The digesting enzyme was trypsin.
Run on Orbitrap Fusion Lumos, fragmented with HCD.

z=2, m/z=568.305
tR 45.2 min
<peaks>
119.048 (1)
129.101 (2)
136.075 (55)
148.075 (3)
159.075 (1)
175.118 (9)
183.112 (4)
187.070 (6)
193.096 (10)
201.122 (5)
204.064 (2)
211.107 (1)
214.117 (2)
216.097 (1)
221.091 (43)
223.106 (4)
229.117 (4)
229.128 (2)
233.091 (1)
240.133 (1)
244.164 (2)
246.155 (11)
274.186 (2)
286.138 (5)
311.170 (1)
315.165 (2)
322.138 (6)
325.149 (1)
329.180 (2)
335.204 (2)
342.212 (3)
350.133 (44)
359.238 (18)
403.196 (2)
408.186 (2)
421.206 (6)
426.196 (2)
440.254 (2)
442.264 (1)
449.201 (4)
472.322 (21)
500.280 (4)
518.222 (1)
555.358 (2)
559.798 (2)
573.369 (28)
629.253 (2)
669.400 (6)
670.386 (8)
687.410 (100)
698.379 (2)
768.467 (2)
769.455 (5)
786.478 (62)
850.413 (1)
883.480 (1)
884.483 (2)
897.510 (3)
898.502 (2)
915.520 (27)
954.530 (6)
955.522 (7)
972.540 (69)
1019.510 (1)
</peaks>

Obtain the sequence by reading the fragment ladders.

Neutral precursor mass: 1134.595 Da, from m/z 568.305 at charge 2+.

Stepping through the y ions from the C-terminus, beginning from water plus a proton (19.018):
y1 175.118: +156.100 = R
y2 246.155: +71.037 = A
y3 359.238: +113.083 = L/I
y4 472.322: +113.084 = L/I
y5 573.369: +101.047 = T
y6 687.410: +114.041 = N
y7 786.478: +99.068 = V
y8 915.520: +129.042 = E
y9 972.540: +57.020 = G
Step from the last y ion to MH+: 163.06 = Y

b series, N-terminal end first, starting from the mass of a proton (1.007):
b2 221.091: +220.084 = possibly G + Y (order not shown)
b3 350.133: +129.042 = E
b4 449.201: +99.068 = V

So the match is YGEVNTLLAR, and its mass works out to 1134.603 Da. The mass differences alone cannot distinguish L from I.

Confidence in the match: 99%
Fragment matches:
y1 +R	175.118
y2 +A	246.155
y3 +L	359.238
y4 +L	472.322
y5 +T	573.369
y6 +N	687.410
y7 +V	786.478
y8 +E	915.520
y9 +G	972.540
b2 +YG	221.091
b3 +E	350.133
b4 +V	449.201
y2-NH3	229.128
y3-NH3	342.212
y5-H2O	555.358
y6-H2O	669.400
y6-NH3	670.386
y6-H2O^2	335.204
y7-H2O	768.467
y7-NH3	769.455
y8-H2O	897.510
y8-NH3	898.502
y9-H2O	954.530
y9-NH3	955.522
a2	193.096
a3	322.138
a4	421.206
precursor-NH3^2	559.798
internal GE-CO	159.075
internal GE	187.070
internal EV-CO	201.122
internal EV-H2O	211.107
internal VN	214.117
internal NT	216.097
internal EV	229.117
internal GEV	286.138
internal NTL-H2O	311.170
internal VNT	315.165
internal NTL	329.180
internal NTLL	442.264
imm(Y)	136.075